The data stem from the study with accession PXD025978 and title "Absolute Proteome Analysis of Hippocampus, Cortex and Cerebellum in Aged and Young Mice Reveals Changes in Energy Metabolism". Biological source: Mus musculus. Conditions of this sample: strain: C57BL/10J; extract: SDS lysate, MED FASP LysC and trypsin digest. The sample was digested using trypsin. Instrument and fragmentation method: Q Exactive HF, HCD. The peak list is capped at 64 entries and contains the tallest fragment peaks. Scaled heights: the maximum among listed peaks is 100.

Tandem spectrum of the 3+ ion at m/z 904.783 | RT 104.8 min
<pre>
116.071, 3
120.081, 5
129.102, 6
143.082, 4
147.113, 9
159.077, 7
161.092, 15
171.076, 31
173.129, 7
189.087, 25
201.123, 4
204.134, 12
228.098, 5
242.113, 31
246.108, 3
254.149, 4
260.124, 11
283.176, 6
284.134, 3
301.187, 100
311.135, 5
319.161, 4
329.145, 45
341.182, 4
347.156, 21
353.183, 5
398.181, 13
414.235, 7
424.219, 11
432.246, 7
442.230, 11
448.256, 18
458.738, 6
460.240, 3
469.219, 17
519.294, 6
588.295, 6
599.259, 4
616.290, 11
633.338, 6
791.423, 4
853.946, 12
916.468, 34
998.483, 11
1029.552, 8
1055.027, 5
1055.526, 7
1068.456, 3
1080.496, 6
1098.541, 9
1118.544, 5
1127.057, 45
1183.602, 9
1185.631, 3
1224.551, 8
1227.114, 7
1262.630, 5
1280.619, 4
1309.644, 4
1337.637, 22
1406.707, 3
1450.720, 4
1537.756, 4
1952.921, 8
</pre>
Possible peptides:
* TSASIGSLCADARMYGVLPWNAFPGK | 0.99
Mods: none; Formula: C121H186N32O35S2; Calculated monoisotopic mass: 2711.3200 Da; Explained intensity: 82%; Order not shown by the fragments: T1-S2, C9-D11, A12-V17, P19-W20
Assignments: 147.11 is y1, 204.13 is y2, 301.19 is y3, 448.26 is y4, 519.29 is y5, 633.34 is y6, 916.47 is y8, 458.74 is y8^2, 1029.55 is y9, 853.95 is y15^2, 998.48 is y18^2, 1055.03 is y19^2, 1098.54 is y20^2, 1127.06 is y21^2, 1183.60 is y22^2, 1227.11 is y23^2, 1262.63 is y24^2, 189.09 is b2, 260.12 is b3, 347.16 is b4, 460.24 is b5, 129.10 is y1-H2O, 283.18 is y3-H2O, 1118.54 is y21-NH3^2, 171.08 is b2-H2O, 242.11 is b3-H2O, 329.15 is b4-H2O, 442.23 is b5-H2O, 161.09 is a2, 319.16 is a4, 432.25 is a5, 159.08 is int(SA), 173.13 is int(SI-CO), 201.12 is int(SI), 228.10 is int(SAS-H2O), 246.11 is int(SAS), 398.18 is int(PWN), 469.22 is int(PWNA), 616.29 is int(PWNAF), 120.08 is immonium F, 1055.53 is y19^2+i